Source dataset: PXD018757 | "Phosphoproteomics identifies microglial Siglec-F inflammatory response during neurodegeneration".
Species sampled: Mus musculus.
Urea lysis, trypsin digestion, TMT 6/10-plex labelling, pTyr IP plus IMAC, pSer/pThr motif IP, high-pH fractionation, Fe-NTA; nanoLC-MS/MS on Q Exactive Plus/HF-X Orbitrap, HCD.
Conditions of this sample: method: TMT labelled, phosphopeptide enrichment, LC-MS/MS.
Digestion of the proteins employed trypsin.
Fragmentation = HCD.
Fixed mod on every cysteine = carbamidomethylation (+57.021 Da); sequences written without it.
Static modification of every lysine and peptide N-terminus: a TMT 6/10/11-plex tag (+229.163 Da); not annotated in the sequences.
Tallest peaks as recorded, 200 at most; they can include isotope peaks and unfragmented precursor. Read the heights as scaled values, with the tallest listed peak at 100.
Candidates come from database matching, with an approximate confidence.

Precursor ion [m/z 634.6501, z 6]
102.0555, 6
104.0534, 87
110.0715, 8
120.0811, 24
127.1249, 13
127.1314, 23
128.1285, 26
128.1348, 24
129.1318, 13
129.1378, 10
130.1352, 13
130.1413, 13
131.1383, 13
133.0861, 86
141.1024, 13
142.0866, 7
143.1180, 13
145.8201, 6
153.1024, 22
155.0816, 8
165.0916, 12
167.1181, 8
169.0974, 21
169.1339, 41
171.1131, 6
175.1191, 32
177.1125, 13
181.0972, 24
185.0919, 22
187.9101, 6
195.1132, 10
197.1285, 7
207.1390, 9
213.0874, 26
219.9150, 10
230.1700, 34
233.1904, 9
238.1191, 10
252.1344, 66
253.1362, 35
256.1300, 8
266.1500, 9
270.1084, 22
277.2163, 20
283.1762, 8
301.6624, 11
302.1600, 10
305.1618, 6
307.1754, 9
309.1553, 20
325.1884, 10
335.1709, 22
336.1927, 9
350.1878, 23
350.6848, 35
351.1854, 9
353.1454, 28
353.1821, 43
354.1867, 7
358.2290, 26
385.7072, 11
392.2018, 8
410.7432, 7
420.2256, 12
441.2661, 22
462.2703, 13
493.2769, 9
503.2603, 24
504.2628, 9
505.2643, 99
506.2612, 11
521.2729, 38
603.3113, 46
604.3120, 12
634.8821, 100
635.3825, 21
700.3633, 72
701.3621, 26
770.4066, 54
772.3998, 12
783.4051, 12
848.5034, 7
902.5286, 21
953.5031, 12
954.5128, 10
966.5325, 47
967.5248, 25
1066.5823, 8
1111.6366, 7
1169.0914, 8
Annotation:
175.1191 y1
506.2612 y4
603.3113 y5
302.1600 y5++
700.3633 y6
350.6848 y6++
358.2290 b2
505.2643 b3
770.4066 b6
966.5325 b8
783.4051 y7-H3PO4
392.2018 y7-H3PO4++
953.5031 y9-H3PO4
1066.5823 y10-H3PO4
441.2661 b3-CH4SO
902.5286 b8-CH4SO
238.1191 internal-PGT-H2O
252.1344 internal-PPG
256.1300 internal-PGT
266.1500 internal-PPA
270.1084 internal-PDG
353.1821 internal-PPGT
420.2256 internal-PAPPG
462.2703 internal-PPAPV
521.2729 internal-PPGTPA
102.0555 imm(E)
104.0534 imm(M)
230.1700 tag ion
127.1249 tag reporter
127.1314 tag reporter
128.1285 tag reporter
128.1348 tag reporter
129.1318 tag reporter
129.1378 tag reporter
130.1352 tag reporter
130.1413 tag reporter
131.1383 tag reporter
351.1854 y6++ 13C
354.1867 internal-PPGT 13C
604.3120 y5 13C
701.3621 y6 13C
954.5128 y9-H3PO4 13C
Sequences that fit:
* GAM(ox)PPAPVPPGTPAPPGPATMMPDGTLGLT(ph)PPTTER, probability 0.85
* another sequence or form, probability 0.15
Monoisotopic mass: 3801.8384 Da; Precursor error: +4.9 ppm; Backbone bonds with an ion: 8 of 35; Organism: Mus musculus; Order not shown by the fragments: G1-A2, P4-A6, P7-V8, P9-T30, T33-E35